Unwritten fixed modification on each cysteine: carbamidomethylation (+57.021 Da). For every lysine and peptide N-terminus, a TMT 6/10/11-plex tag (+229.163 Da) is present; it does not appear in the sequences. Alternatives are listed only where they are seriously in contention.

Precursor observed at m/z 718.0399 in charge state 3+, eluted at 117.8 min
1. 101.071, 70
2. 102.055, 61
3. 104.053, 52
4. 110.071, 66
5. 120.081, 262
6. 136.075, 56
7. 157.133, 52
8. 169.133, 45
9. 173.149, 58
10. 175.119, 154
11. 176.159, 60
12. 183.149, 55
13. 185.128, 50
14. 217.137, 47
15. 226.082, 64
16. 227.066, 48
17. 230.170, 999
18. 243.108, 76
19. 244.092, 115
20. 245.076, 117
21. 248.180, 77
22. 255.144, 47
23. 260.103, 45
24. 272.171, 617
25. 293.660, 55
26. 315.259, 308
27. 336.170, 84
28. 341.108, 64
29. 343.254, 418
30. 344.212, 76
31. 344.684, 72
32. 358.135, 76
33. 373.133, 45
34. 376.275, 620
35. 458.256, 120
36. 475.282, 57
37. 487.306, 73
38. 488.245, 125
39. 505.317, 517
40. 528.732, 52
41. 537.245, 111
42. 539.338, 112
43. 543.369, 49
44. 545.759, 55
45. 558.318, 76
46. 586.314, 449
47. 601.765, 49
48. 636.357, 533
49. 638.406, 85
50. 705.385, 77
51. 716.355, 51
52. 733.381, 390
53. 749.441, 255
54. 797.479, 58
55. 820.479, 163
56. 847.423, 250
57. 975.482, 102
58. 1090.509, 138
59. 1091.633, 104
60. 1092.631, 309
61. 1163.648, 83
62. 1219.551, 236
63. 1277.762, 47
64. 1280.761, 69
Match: NNQFNQDELALMEK [99%]
Mods: only the fixed ones; Monoisotopic mass: 2151.1036 Da; Mass error: -2.7 ppm; Matched intensity: 62%; Bond coverage: 13 of 13; Protein match: Tumor necrosis factor alpha-induced protein 8 (Tnfaip8, Q921Z5); Residues: 88-101; Protein's organism: Mus musculus; Residues whose order the peaks leave open: none
What each peak is:
y(1): 376.275
y(2): 505.317
y(3): 636.357
y(4): 749.441
y(5): 820.479
b(1): 344.212
b(2): 458.256
b(3): 586.314
b(4): 733.381
b(5): 847.423
b(6): 975.482
b(7): 1090.509
b(8): 1219.551
y(2)-H2O: 487.306
b(4)-NH3: 716.355
a(3): 558.318
a(4): 705.385
int LA-CO: 157.133
int LA: 185.128
int DE-H2O: 227.066
int NQ: 243.108
int QD: 244.092
int DE: 245.076
int NQD: 358.135
int QDE: 373.133
Imm-Q: 101.071
Imm-E: 102.055
Imm-M: 104.053
Imm-F: 120.081
whole tag: 230.170

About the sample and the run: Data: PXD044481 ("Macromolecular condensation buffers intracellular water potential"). Sample species: Mus musculus. Conditions of this sample: material: primary lung fibroblasts; tmt channels: control, hypoosmotic, hyperosmotic, low temperature, high temperature (duplicates) mixed in one run. Protease: trypsin. Instrument used: Q Exactive. Fragmentation used: HCD.